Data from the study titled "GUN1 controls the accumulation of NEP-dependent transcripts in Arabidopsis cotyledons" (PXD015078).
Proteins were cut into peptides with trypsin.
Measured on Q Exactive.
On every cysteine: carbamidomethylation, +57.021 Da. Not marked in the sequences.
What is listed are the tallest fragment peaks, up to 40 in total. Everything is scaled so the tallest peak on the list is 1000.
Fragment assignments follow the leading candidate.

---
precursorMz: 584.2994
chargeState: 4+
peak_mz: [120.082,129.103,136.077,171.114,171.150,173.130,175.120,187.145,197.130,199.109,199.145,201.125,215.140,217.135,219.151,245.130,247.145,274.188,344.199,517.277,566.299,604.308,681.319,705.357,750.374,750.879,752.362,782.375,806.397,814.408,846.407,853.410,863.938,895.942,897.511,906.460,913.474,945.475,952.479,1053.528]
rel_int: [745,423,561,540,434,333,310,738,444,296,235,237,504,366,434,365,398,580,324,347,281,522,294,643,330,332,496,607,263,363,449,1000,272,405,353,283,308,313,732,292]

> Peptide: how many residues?
Residue count: 20.

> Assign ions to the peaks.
[(175.120, "y1 +R"), (274.188, "y2 +V"), (517.277, "y4 +NE"), (604.308, "y5 +S"), (705.357, "y6 +T"), (782.375, "y13^2"), (846.407, "y14^2 +Q"), (895.942, "y15^2 +V"), (945.475, "y16^2 +V"), (199.109, "b2 +TP"), (750.374, "y13-CH4SO^2"), (814.408, "y14-CH4SO^2"), (863.938, "y15-CH4SO^2"), (913.474, "y16-CH4SO^2"), (171.114, "a2"), (344.199, "PFV internal"), (120.082, "F immonium"), (136.077, "Y immonium"), (750.879, "y13-CH4SO^2 M+1")]

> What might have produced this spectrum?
{"TPFVVVQGHRPM[Oxidation]YTTSNEVR": "near certain"}

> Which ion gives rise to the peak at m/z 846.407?
The ion at m/z 846.407 is y14^2, corresponding to the last 14 residues (QGHRPMYTTSNEVR), charge 2+.

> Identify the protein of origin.
Probable inactive purple acid phosphatase 2 (PAP2, Q9LMG7), residues 436 to 455 (shared; other genes: 2).

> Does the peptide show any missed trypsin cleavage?
No site was missed.

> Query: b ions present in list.
b2.